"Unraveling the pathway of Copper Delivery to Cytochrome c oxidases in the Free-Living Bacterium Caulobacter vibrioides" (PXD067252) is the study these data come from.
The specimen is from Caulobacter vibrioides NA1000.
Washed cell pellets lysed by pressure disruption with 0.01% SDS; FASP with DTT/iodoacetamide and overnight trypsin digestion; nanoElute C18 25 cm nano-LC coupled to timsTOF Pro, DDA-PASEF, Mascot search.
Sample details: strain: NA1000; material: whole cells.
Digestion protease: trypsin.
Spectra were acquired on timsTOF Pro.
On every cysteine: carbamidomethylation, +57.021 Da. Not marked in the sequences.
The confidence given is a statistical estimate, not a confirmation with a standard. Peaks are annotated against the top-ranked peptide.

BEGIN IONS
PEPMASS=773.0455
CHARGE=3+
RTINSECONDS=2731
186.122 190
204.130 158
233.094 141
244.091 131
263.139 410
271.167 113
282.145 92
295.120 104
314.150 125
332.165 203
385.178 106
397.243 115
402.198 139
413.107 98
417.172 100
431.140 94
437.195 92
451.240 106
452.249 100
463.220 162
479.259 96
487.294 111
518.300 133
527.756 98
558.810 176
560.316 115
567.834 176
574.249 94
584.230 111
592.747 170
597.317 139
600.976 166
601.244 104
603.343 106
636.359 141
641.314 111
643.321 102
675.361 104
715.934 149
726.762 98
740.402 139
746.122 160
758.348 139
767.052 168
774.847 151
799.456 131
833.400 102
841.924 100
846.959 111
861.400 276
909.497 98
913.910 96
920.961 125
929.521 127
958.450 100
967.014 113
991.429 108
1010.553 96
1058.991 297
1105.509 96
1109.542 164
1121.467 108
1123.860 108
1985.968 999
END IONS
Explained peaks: 909.497 y8; 1985.968 y18; 1058.991 y19++ +M; 1109.542 y20++ +T; 332.165 b3 +VTM; 314.150 b3-H2O; 767.052 parent-H2O+++
Candidates:
1) VTMFGDEVEALSEFDTLTGKK	tentative
Measured neutral mass: 2316.115 Da